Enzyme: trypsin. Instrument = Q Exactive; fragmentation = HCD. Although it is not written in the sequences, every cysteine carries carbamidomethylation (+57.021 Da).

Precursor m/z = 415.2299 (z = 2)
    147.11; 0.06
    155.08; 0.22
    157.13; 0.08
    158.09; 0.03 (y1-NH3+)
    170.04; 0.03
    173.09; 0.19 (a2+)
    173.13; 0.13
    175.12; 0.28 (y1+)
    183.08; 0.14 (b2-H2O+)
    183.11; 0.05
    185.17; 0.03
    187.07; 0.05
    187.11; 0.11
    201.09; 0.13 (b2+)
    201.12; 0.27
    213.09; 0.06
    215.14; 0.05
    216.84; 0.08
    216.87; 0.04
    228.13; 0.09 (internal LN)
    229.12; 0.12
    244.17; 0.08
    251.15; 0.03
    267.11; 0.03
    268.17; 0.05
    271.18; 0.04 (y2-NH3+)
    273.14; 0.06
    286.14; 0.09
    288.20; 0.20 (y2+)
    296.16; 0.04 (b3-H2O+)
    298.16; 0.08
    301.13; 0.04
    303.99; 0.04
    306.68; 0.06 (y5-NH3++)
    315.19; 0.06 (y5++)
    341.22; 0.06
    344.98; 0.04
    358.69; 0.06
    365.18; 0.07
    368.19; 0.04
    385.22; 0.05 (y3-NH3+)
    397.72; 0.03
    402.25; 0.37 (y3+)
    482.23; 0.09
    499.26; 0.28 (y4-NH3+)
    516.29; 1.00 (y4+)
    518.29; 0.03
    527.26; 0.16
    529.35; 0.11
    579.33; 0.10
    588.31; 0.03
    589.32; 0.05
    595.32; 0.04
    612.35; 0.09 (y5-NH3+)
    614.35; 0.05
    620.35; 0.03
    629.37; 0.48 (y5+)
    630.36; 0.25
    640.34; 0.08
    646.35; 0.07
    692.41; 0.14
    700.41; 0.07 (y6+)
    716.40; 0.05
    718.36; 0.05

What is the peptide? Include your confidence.
EALNNLR
Conf.: very high, 99%
Alternatives: none

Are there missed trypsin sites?
There are none.

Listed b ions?
b2.